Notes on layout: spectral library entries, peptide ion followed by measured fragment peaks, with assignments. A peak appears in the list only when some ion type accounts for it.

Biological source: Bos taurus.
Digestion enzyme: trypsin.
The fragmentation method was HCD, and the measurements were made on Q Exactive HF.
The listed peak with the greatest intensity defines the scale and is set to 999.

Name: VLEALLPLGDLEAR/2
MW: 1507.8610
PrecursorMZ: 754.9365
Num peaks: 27
175.119 32 y1
185.129 26 int. AL
185.165 119 a2
201.087 37 int. EA
213.159 128 b2
229.118 20 int. DL
243.135 28 int. LE
246.156 40 y2
286.141 18 int. LGD
298.212 34 int. ALL
314.170 129 int. LEA
342.202 70 b3
413.239 167 b4
427.255 113 int. LEAL
435.737 23 y8 2+
488.286 65 y4
498.329 70 a5
508.311 32 b5-H2O
526.324 167 b5
639.406 29 b6
660.329 32 y6
773.409 32 y7
852.456 20 y8-H2O
870.467 999 y8
983.552 232 y9
1096.646 81 y10
1167.673 74 y11
P(correct): 99%

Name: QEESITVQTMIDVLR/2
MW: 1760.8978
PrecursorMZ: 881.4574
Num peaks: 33
175.118 132 y1
185.164 60 int. VL-CO
213.159 99 int. VL
228.134 76 int. VQ
230.112 114 a2
240.097 118 b2-H2O
241.081 181 b2-NH3
258.110 219 b2
288.201 74 y2
369.139 91 b3-H2O
370.123 72 b3-NH3
387.152 160 b3
387.272 210 y3
456.174 203 b4-H2O
457.153 123 b4-NH3
474.175 58 b4
502.293 131 y4
569.252 113 b5-H2O
615.386 63 y5
670.297 56 b6-H2O
671.290 115 b6-NH3
746.419 116 y6
769.361 57 b7-H2O
847.471 305 y7
872.452 491 p-H2O 2+
872.955 633 p-NH3 2+
958.488 123 y8-NH3
975.531 627 y8
1074.602 360 y9
1175.647 999 y10
1288.708 144 y11
1375.751 193 y12
1504.812 220 y13
P(correct): 99%